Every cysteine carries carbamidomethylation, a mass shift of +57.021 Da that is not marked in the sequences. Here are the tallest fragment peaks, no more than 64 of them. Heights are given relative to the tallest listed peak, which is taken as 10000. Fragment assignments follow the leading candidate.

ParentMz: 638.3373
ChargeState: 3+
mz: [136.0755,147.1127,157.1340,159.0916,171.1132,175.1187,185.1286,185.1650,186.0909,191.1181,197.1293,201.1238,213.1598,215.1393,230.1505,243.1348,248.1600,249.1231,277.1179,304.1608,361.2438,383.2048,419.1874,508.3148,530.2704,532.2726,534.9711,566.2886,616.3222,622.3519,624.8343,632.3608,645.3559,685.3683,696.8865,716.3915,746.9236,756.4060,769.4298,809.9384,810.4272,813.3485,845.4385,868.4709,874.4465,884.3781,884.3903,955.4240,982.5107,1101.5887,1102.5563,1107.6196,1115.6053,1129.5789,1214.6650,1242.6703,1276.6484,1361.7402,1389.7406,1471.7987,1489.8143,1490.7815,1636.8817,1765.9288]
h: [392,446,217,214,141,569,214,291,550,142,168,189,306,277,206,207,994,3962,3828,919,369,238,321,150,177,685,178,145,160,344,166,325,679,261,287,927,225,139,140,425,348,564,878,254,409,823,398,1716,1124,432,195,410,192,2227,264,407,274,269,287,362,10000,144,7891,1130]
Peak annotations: 147.1127 -> y1 +K | 248.1600 -> y2 +T | 361.2438 -> y3 +L | 508.3148 -> y4 +F | 622.3519 -> y5 +N | 769.4298 -> y6 +F | 1107.6196 -> y10 | 632.3608 -> y11^2 +R | 696.8865 -> y12^2 +E | 1489.8143 -> y13 +P | 1636.8817 -> y14 +F | 1765.9288 -> y15 +E | 277.1179 -> b2 +FE | 230.1505 -> y2-H2O | 1471.7987 -> y13-H2O | 809.9384 -> y14-H2O^2 | 810.4272 -> y14-NH3^2 | 249.1231 -> a2 | 157.1340 -> internal-AL-CO | 185.1286 -> internal-AL | 197.1293 -> internal-LT-H2O | 215.1393 -> internal-LT | 383.2048 -> internal-PER | 530.2704 -> internal-FPER
Candidate: FEFPERPGALFNFLTK
ID confidence: 99%
Mods: none
Chemical formula: C93H133N21O23
Precursor error: +0.9 ppm
Stretches of unproven order: P7-L10

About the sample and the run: The sample is from Pseudomonas aeruginosa BWHPSA046. Conditions of this sample: strain: PAO1; material: total cell lysate; extract: streptavidin enrichment of desthiobiotin-clicked proteins. Protease for the digest: trypsin. Acquisition was done on Q Exactive Plus. Note that fragments of known charge are reported as if singly charged.